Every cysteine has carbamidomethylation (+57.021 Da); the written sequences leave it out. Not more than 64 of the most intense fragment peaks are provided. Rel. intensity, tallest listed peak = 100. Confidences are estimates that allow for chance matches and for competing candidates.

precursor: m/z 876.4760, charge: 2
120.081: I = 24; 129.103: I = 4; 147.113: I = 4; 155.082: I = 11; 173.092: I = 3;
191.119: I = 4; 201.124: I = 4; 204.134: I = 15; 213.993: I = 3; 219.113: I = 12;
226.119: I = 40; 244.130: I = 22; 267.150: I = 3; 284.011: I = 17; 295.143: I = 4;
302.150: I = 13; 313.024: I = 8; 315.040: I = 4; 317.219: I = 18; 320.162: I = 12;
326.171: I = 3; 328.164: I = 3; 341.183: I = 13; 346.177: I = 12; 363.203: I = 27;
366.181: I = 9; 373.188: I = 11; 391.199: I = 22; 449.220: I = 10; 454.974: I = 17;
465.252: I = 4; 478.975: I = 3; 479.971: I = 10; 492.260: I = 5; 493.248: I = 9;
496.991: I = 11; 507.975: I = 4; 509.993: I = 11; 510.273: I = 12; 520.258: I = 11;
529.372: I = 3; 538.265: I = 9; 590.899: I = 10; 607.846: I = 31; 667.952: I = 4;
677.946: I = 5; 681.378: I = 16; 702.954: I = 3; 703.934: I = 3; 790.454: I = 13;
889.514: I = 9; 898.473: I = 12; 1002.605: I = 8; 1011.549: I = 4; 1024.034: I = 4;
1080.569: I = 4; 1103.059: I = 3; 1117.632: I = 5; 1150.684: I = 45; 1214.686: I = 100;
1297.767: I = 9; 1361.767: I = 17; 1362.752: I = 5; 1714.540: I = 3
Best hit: ATAFFPDLVNM[+15.9949]LVLGK
Conf.: 0.99
Modifications: oxidation on M11
Molecular formula: C82H130N18O22S
Share of listed intensity explained: 69%
Peaks accounted for:
120.081: I = 24 immonium F; 129.103: I = 4 y1-H2O+; 147.113: I = 4 y1+; 155.082: I = 11 b2-H2O+; 173.092: I = 3 b2+;
191.119: I = 4 internal AF-CO; 201.124: I = 4 ?; 204.134: I = 15 y2+; 213.993: I = 3 ?; 219.113: I = 12 internal AF;
226.119: I = 40 b3-H2O+; 244.130: I = 22 b3+; 267.150: I = 3 internal FF-CO; 284.011: I = 17 ?; 295.143: I = 4 internal FF;
302.150: I = 13 internal TAF-H2O; 313.024: I = 8 ?; 315.040: I = 4 ?; 317.219: I = 18 y3+; 320.162: I = 12 internal TAF;
326.171: I = 3 internal PDL; 328.164: I = 3 ?; 341.183: I = 13 ?; 346.177: I = 12 ?; 363.203: I = 27 a4+;
366.181: I = 9 internal AFF; 373.188: I = 11 b4-H2O+; 391.199: I = 22 b4+; 449.220: I = 10 ?; 454.974: I = 17 ?;
465.252: I = 4 ?; 478.975: I = 3 ?; 479.971: I = 10 ?; 492.260: I = 5 ?; 493.248: I = 9 ?;
496.991: I = 11 ?; 507.975: I = 4 ?; 509.993: I = 11 ?; 510.273: I = 12 a5+; 520.258: I = 11 b5-H2O+;
529.372: I = 3 y5+; 538.265: I = 9 b5+; 590.899: I = 10 ?; 607.846: I = 31 y11++; 667.952: I = 4 ?;
677.946: I = 5 ?; 681.378: I = 16 y12++; 702.954: I = 3 ?; 703.934: I = 3 ?; 790.454: I = 13 y7+;
889.514: I = 9 y8+; 898.473: I = 12 ?; 1002.605: I = 8 y9+; 1011.549: I = 4 ?; 1024.034: I = 4 ?;
1080.569: I = 4 ?; 1103.059: I = 3 ?; 1117.632: I = 5 y10+; 1150.684: I = 45 y11-CH4SO+; 1214.686: I = 100 y11+;
1297.767: I = 9 ?; 1361.767: I = 17 ?; 1362.752: I = 5 ?; 1714.540: I = 3 ?

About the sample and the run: The sample under study is from Homo sapiens. Protease used: trypsin. Fragmentation was done with HCD.